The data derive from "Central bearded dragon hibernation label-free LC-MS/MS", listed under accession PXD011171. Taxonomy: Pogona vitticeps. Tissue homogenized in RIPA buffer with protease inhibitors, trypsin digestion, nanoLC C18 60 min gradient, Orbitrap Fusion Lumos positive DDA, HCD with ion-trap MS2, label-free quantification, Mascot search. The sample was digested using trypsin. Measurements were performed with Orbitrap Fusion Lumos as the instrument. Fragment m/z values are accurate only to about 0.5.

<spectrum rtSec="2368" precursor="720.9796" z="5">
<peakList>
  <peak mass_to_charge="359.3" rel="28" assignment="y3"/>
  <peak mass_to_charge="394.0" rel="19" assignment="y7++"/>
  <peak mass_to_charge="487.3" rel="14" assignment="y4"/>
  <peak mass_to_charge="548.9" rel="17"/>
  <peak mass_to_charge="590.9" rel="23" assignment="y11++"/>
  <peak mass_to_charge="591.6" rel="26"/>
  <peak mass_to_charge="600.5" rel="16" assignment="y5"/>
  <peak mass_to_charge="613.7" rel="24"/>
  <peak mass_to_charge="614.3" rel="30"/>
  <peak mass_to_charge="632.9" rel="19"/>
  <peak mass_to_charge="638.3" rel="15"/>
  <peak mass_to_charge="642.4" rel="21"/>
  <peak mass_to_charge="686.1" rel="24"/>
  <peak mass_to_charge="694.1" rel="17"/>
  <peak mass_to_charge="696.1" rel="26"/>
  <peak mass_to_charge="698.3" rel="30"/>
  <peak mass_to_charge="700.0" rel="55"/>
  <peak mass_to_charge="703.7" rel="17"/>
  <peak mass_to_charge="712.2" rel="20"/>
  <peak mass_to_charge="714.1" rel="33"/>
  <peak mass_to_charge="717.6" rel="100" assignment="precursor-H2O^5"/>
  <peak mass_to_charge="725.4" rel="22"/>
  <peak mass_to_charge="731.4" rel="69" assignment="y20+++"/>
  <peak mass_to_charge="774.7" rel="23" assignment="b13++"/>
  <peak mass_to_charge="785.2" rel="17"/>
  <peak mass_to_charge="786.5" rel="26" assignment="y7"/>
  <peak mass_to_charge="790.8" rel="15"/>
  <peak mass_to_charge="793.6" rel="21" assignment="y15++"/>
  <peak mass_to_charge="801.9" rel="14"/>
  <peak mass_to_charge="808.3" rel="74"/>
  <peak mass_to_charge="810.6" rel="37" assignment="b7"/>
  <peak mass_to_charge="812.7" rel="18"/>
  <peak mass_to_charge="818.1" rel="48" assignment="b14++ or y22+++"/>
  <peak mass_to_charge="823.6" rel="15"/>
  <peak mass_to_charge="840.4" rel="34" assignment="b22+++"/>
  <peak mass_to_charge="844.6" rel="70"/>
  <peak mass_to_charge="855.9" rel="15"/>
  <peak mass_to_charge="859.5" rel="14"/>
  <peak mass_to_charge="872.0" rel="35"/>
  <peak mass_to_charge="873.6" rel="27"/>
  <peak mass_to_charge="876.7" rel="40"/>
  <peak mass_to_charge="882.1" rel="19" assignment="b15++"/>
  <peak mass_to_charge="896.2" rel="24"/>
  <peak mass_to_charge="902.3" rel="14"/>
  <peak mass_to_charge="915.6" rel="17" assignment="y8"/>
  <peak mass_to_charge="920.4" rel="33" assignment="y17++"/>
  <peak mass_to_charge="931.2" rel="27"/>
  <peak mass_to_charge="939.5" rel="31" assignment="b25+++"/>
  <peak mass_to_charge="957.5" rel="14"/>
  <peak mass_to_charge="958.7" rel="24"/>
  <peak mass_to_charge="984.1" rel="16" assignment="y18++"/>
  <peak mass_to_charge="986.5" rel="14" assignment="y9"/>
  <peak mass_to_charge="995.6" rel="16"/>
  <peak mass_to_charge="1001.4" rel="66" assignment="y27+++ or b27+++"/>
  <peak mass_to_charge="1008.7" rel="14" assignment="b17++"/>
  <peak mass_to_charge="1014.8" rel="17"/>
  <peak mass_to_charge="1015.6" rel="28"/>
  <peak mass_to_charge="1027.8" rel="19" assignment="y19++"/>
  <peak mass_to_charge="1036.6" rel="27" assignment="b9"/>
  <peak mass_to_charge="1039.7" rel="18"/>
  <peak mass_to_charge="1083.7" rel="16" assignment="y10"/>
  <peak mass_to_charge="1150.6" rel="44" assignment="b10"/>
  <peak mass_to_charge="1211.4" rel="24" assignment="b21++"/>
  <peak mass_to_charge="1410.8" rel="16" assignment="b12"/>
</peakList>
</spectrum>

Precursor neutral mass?
A neutral mass of 3599.862 Da follows from (m/z − 1.00728) × 5.

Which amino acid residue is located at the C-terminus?
R (arginine).

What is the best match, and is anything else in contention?
* VQTDRPIPENPYHSKPRPPPNPPAEGELKPSR (confident)

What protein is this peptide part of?
NADH dehydrogenase [ubiquinone] 1 alpha subcomplex subunit 8 (NDUFA8, A0ABM5F5D7), residues 131 to 162.